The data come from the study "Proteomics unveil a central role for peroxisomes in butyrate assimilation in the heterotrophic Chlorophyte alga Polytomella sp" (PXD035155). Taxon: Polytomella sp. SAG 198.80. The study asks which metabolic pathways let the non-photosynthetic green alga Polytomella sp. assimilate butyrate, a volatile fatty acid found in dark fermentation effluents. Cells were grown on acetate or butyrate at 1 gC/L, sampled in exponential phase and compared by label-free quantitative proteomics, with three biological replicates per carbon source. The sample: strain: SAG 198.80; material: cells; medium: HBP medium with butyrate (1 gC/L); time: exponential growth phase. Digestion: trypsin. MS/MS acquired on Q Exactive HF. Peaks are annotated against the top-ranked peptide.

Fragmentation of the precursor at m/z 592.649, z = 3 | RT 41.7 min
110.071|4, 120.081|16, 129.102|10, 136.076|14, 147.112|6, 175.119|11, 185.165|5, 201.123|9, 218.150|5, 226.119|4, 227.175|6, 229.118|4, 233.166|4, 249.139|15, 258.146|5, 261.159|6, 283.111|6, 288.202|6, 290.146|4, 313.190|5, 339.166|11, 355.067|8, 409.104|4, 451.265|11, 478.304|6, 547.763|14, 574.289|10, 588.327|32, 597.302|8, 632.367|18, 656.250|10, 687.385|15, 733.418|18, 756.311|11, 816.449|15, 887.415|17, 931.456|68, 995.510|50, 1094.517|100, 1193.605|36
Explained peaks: 175.119: y1 +R, 288.202: y2 +L, 451.265: y3 +Y, 588.327: y4 +H, 687.385: y5 +V, 816.449: y6 +E, 931.456: y7 +D, 1094.517: y8 +Y, 547.763: y8²⁺, 1193.605: y9 +V, 597.302: y9²⁺, 229.118: b2 +EV, 339.166: b3-H2O, 201.123: a2, 227.175: internal LL, 110.071: Imm-H, 136.076: Imm-Y
Ranked matches:
  EVQLLVYDEVHYLR, probability 99%
Mods: none; Elemental formula: C82H126N20O24; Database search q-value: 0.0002; Observed mass: 1774.925 Da